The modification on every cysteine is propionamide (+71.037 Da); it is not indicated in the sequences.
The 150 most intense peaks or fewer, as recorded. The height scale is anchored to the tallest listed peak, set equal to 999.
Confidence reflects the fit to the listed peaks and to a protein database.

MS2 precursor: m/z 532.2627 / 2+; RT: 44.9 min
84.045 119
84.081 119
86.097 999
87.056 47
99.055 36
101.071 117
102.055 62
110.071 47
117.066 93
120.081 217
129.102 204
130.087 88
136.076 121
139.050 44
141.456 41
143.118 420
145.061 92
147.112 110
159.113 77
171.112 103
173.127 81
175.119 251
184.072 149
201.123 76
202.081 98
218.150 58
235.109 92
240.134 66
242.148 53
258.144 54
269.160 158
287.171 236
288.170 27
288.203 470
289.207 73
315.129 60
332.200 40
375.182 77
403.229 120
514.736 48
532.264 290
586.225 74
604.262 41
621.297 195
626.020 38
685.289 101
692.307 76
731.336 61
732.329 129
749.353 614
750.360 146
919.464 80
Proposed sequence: GSGIQW(diox)DLR
Posterior probability: 90%
Mods: dioxidation on W6
Molecular formula: C45H70N14O16
Calculated monoisotopic mass: 1062.5094 Da
Matched intensity: 66%
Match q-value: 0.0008
Protein: NADH dehydrogenase [ubiquinone] iron-sulfur protein 2, mitochondrial (NDUFS2, P17694)
Species: Bos taurus
Peak labels: 175.119 y1; 288.203 y2; 403.229 y3; 621.297 y4; 749.353 y5; 375.182 y5++; 919.464 y7; 145.061 b2; 202.081 b3; 732.329 y5-NH3; 184.072 b3-H2O; 117.066 a2; 532.264 precursor++; 143.118 int GI-CO; 171.112 int GI; 240.134 int SGI-H2O; 242.148 int IQ; 258.144 int SGI; 84.045 immonium Q-NH3; 86.097 immonium L/I; 101.071 immonium Q; 289.207 y2 isotope; 750.360 y5 isotope

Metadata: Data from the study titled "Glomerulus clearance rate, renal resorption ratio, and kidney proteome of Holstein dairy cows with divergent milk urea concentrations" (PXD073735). Sample species: Bos taurus. Digested with trypsin. Instrument used: Q Exactive HF.